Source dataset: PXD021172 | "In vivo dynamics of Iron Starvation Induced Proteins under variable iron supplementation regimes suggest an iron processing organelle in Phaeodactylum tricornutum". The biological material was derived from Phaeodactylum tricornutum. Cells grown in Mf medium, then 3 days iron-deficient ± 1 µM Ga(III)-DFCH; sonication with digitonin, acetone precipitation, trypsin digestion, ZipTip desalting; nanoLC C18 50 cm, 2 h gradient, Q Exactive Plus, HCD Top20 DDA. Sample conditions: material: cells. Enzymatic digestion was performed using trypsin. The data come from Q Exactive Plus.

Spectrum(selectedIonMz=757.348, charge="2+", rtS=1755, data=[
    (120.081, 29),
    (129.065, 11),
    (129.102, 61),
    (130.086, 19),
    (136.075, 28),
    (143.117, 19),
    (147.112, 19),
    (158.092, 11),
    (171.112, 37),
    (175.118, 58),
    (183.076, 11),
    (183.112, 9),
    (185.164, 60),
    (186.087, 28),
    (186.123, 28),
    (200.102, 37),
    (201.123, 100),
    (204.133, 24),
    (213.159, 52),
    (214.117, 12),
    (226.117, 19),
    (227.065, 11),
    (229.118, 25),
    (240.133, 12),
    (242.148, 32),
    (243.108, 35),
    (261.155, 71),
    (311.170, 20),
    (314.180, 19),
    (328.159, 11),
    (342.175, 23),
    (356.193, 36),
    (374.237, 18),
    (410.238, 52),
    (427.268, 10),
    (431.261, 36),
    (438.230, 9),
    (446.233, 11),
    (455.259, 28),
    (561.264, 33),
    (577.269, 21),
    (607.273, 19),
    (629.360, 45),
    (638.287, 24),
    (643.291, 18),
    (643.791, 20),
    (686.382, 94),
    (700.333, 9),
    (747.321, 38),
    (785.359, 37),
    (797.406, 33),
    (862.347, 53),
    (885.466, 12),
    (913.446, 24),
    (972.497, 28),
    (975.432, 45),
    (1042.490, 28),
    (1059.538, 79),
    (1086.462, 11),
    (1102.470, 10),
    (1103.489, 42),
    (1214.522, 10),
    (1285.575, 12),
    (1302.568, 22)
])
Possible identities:
1) DIDQEKFD(cam)QYR, 0.70
What each peak is:
| m/z | ion |
|---|---|
| 201.12 | a2 |
| 175.12 | y1 |
| 785.36 | y5 |
| 120.08 | Imm-F |
| 1042.49 | y7 |
| 136.08 | Imm-Y |
| 229.12 | b2 |
| 913.45 | y6 |
| 638.29 | y4 |
| 577.27 | y8-NH3^2+ |
| 643.79 | y9^2+ M+1 |
| 643.29 | y9^2+ |
| 1285.58 | y9 |
| 158.09 | y1-NH3 |